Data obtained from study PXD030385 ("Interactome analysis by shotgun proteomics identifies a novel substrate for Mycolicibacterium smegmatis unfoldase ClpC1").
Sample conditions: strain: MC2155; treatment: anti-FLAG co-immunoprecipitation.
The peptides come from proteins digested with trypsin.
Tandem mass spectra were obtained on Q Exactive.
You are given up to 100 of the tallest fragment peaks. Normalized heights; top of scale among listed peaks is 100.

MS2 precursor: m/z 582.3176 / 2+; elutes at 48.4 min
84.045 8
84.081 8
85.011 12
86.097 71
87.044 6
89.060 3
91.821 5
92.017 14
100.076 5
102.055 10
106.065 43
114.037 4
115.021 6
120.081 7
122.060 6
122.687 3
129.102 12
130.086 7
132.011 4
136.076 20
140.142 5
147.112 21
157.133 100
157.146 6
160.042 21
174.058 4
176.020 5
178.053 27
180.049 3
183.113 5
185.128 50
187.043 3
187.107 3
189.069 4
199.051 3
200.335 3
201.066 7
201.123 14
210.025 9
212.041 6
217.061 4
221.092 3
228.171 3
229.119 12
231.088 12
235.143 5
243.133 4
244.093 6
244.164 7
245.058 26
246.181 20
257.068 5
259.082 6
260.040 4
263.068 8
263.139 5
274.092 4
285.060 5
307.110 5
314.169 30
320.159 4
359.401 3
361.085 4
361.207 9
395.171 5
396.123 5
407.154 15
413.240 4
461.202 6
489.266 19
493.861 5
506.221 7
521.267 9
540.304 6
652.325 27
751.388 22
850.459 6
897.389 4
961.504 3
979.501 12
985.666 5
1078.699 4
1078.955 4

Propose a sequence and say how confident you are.
AIEVVYGADVK
Reliability: secure

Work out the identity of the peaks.
147.112 y1 | 246.181 y2 | 361.207 y3 | 489.266 y5 | 652.325 y6 | 751.388 y7 | 850.459 y8 | 979.501 y9 | 185.128 b2 | 314.169 b3 | 413.240 b4 | 129.102 y1-H2O | 130.086 y1-NH3 | 228.171 y2-H2O | 961.504 y9-H2O | 157.133 a2 | 201.123 int EV-CO | 221.092 int YG | 229.119 int EV | 235.143 int VY-CO | 243.133 int IE | 244.093 int GAD | 263.139 int VY | 320.159 int VYG | 407.154 int YGAD | 84.045 imm(E-H2O) | 84.081 imm(K-NH3) | 86.097 imm(L/I) | 102.055 imm(E) | 136.076 imm(Y)

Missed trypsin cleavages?
Missed sites: 0.

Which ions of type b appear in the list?
b2, b3 and b4.

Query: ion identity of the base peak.
The peak at m/z 157.133 is a2: the first 2 residues (AI), charge 1+, minus CO.

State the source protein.
Uncharacterized protein MSMEG_4692/MSMEI_4575 (MSMEG_4692, A0R1B5), residues 105 to 115.